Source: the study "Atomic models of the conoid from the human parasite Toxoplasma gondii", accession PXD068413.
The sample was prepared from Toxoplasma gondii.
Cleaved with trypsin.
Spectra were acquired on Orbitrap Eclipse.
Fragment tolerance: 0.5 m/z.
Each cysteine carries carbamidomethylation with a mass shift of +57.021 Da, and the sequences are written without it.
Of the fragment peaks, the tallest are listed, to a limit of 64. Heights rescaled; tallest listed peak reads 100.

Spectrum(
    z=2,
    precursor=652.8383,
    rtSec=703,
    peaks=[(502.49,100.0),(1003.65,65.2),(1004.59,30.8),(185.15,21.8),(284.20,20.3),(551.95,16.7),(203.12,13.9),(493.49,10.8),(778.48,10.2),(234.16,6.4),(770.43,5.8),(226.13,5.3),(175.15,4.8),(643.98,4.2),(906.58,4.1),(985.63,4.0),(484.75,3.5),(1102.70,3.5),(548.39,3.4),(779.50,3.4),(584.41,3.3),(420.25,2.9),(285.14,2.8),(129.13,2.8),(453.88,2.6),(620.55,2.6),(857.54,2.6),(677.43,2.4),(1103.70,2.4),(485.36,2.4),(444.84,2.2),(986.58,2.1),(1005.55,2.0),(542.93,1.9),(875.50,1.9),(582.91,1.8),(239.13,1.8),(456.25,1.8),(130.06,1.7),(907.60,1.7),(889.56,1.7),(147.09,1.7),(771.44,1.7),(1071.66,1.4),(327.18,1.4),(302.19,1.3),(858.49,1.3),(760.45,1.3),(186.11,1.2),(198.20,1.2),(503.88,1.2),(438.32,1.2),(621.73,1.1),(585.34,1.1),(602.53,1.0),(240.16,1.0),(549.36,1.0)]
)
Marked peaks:
y2+	234.16
y4+	420.25
y5+	548.39
y6+	677.43
y7+	778.48
y8+	906.58
y8++	453.88
y9+	1003.65
y9++	502.49
y10+	1102.70
y10++	551.95
b2+	203.12
y1-H2O+	129.13
y8-H2O++	444.84
y9-H2O+	985.63
y9-H2O++	493.49
b2-H2O+	185.15
b3-H2O+	284.20
a2+	175.15
a8+	857.54
p-H2O++	643.98
y5+ M+1	549.36
y7+ M+1	779.50
y8+ M+1	907.60
y9+ M+1	1004.59
y10+ M+1	1103.70
Shortlist:
  TTVPQTEKGESK (confident, 99%)
Modifications: none; Mass error: +0.1 ppm; Source protein: Transmembrane protein (TGRH88_052210, A0A7J6JXK4); Location: 74-85; Taxon: Toxoplasma gondii; Residues whose order the peaks leave open: G9-E10, S11-K12